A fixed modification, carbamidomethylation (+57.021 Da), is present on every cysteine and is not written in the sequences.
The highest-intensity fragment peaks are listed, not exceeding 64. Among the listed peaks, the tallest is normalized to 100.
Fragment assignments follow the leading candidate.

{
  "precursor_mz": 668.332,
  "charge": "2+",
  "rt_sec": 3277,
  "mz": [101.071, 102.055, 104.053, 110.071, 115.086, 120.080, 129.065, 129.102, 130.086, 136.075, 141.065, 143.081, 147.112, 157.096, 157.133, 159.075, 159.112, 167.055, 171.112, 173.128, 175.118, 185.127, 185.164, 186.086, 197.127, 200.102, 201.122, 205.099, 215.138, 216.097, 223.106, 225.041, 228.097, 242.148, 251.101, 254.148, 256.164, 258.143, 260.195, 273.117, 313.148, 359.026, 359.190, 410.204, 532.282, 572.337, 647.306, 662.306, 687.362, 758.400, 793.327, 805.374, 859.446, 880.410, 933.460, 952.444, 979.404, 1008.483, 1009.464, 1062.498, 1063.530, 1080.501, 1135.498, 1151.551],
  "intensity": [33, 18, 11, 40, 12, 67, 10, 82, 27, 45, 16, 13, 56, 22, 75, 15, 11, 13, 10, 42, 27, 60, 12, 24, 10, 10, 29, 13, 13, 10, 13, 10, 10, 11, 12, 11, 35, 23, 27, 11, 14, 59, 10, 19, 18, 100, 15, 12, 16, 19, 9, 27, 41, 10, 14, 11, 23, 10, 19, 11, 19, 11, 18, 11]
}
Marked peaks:
mz,ion
101.071,imm Q
120.080,imm F
129.102,y1-H2O
130.086,y1-NH3
147.112,y1
186.086,b3
216.097,internal GAS
260.195,y2
273.117,b4
313.148,internal PSQ
572.337,y5
687.362,y6
758.400,y7
859.446,y8
1063.530,y10
Plausible peptides: {"GGASGFTADPSQLK": "99%"}
Modifications: none; Chemical formula: C57H90N16O21; Calculated monoisotopic mass: 1334.6466 Da; Matched intensity: 36%; Cleavages seen: 8 of 13; Source protein: Membrane-associated guanylate kinase, WW and PDZ domain-containing protein 3 (MAGI3, A0A671YK62); Residues: 391-404; Species: Sparus aurata; Measured neutral mass: 1334.649 Da; Residues whose order the peaks leave open: G1-A3, G5-F6, P10-Q12

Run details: Sample organism: Sparus aurata. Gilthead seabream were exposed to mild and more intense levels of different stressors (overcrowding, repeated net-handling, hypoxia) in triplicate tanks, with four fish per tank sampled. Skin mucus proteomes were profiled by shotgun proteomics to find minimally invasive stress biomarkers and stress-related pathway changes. Protease for the digest: trypsin. MS used: Q Exactive.